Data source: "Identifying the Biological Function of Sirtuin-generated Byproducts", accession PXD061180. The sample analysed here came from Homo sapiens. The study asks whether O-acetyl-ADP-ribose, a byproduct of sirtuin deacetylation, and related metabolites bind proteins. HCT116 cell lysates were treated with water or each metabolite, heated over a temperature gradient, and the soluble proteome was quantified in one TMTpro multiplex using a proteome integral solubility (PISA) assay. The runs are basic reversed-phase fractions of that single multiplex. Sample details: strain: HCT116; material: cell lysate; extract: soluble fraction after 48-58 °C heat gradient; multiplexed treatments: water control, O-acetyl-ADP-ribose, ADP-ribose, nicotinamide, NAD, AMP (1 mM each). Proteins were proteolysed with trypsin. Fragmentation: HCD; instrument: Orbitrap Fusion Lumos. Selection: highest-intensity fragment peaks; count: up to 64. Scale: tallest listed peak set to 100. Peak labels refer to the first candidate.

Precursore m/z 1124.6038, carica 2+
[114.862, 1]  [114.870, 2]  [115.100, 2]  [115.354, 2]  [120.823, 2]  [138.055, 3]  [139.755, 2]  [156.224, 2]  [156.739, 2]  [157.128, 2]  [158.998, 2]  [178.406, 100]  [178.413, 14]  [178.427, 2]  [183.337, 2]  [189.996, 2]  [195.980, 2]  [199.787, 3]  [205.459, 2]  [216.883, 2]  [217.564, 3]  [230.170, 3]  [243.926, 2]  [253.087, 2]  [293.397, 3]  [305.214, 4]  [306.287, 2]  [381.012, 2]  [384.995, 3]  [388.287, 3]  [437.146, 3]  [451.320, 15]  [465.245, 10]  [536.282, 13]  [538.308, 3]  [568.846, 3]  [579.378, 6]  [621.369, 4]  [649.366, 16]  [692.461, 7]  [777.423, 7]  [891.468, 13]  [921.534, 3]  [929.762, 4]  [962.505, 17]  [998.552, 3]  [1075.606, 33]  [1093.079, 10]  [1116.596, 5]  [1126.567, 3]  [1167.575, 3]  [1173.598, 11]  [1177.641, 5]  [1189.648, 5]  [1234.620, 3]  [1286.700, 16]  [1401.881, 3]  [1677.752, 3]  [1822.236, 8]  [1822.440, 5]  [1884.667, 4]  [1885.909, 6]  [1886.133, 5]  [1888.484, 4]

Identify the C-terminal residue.
Lysine, written K.

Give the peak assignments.
305.21 [intact tag] | 451.32 [y1] | 465.25 [b1] | 536.28 [b2] | 538.31 [y8^2] | 579.38 [y2] | 621.37 [a3] | 649.37 [b3] | 692.46 [y3] | 777.42 [b4] | 891.47 [b5] | 921.53 [y6] | 962.51 [b6] | 1075.61 [y8] | 1173.60 [b8] | 1189.65 [y9] | 1286.70 [y10]

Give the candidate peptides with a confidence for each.
[TMTpro]-C[Carbamidomethyl]AIQNAPNPGGGDLQK[TMTpro] (99%)

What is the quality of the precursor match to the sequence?
Theoretical m/z 1124.6036; mass error +0.2 ppm.

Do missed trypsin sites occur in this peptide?
Count: 0.

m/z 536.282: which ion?
That's b2 at m/z 536.282, in other words the first 2 residues (CA), charge 1+.